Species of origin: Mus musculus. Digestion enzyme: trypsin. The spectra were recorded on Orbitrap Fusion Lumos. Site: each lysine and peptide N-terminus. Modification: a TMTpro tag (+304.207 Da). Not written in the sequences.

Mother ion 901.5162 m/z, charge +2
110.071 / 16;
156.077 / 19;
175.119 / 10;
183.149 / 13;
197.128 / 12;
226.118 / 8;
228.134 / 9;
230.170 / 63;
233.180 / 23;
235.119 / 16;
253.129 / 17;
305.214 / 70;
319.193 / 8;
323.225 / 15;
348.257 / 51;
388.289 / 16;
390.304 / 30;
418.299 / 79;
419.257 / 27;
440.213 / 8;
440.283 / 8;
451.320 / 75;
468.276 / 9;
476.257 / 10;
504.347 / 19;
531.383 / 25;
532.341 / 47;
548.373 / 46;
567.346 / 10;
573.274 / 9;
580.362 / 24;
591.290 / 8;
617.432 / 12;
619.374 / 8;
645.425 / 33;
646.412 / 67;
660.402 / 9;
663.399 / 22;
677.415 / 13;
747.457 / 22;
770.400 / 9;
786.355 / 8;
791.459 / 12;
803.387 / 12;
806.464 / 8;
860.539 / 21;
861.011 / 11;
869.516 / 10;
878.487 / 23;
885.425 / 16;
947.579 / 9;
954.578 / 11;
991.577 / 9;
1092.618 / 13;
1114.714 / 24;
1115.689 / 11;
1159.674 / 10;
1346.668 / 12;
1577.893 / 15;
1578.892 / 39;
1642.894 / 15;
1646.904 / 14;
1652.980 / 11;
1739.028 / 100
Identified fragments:
  451.320 y1
  580.362 y2
  418.299 b1
  531.383 b2
  646.412 b3
  747.457 b4
  860.539 b5
  947.579 b6
  663.399 y3-CH4SO
  791.459 y4-CH4SO
  878.487 y5-CH4SO
  991.577 y6-CH4SO
  1092.618 y7-CH4SO
  390.304 a1
  869.516 parent-CH4SO(2+)
  305.214 whole tag
ID: LLDTLSQM(ox)EK
Confidence in the match: 99%
PTMs: oxidation on M8 | Elemental formula: C66[13C]14H138N14[15N]4O25S | Mass error: +1.5 ppm | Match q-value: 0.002 | Residues whose order the peaks leave open: Q7-M8